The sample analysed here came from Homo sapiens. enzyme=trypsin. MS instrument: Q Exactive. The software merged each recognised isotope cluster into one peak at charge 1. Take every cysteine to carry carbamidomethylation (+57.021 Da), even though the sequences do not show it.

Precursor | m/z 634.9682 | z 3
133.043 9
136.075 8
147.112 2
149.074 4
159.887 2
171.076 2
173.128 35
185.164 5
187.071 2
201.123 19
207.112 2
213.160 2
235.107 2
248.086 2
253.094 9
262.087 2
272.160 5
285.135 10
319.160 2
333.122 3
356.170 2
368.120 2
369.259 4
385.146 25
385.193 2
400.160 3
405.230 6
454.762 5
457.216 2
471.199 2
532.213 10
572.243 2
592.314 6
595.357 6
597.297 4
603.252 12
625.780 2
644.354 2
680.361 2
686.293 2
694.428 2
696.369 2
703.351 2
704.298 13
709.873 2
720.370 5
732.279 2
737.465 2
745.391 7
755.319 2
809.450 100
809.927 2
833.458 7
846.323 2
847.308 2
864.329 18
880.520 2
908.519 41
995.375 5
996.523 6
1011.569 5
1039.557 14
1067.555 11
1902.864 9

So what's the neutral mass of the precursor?
Neutral mass: 1901.883 Da; formula: (m/z − 1.00728) × 3.

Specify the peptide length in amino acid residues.
The peptide is 16 residues long.

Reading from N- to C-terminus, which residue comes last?
Asparagine, written N.

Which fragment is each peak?
248.086: y_2 +DN | 385.146: y_3 +H | 532.213: y_4 +F | 603.252: y_5 +A | 704.298: y_6 +T | 864.329: y_7 +C | 995.375: y_8 +M | 213.160: b_2 +LV | 369.259: b_3 +R | 595.357: b_5 +PE | 694.428: b_6 +V | 809.450: b_7 +D | 405.230: b_7++ | 908.519: b_8 +V | 454.762: b_8++ | 1039.557: b_9 +M | 368.120: y_3-NH3 | 686.293: y_6-H2O | 846.323: y_7-H2O | 847.308: y_7-NH3 | 185.164: a_2 | 880.520: a_8 | 1011.569: a_9 | 253.094: internal HD | 262.087: internal CT | 285.135: internal FH | 333.122: internal CTA | 356.170: internal AFH | 400.160: internal FHD | 457.216: internal TAFH | 471.199: internal AFHD | 133.043: immonium C(cam)

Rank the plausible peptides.
LVRPEVDVMCTAFHDN
How sure: confident

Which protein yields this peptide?
Albumin (ALB, P02768), residues 139 to 154.

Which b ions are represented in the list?
b2, b3, b5, b6, b7, b8 and b9.

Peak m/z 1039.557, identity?
m/z 1039.557 represents b_9, namely the first 9 residues (LVRPEVDVM), charge 1+.